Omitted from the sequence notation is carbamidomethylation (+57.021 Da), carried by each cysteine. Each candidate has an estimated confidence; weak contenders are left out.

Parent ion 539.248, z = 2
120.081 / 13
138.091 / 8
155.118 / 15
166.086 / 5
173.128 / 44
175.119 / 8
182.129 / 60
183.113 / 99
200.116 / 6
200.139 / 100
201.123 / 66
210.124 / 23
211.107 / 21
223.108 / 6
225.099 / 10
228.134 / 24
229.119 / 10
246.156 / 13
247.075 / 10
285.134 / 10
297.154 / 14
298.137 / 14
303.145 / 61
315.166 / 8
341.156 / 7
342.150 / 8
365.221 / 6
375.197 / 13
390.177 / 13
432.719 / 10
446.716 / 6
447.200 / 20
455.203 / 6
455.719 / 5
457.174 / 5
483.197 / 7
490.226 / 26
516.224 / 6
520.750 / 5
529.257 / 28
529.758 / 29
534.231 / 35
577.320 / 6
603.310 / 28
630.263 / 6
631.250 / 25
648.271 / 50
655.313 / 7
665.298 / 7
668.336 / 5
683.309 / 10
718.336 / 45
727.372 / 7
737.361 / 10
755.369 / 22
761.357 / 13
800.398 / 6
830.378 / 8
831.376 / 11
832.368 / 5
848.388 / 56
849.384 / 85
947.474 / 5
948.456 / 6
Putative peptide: EVMDIDEAR (0.99)
Formula: C43H72N12O18S
Calculated monoisotopic mass: 1076.4808 Da
Share of listed intensity explained: 26%
Cleavages seen: 8 of 8
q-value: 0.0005
Protein match: DNA polymerase III subunit alpha (dnaE, Q8X8X5)
Location: 1069-1077
Precursor neutral mass: 1076.481 Da
Stretches of unproven order: none
Annotation:
849.384  y7
201.123  a2
718.336  y6
603.310  y5
490.226  y4
211.107  b2-H2O
246.156  y2
375.197  y3
831.376  y7-H2O
229.119  b2
175.119  y1
342.150  b3-H2O
948.456  y8
457.174  b4-H2O

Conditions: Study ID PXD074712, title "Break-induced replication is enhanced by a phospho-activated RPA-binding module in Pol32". Organisms in this study: Escherichia coli and Saccharomyces cerevisiae. The sample: material: recombinant Trx-Pol32 RBM (aa 248-264) fusion protein expressed in E. coli; treatment: in vitro kinase reaction with TAP-tagged Cdc7. Enzymatic digestion was performed using trypsin. Data were collected with HCD fragmentation on Orbitrap Exploris 480.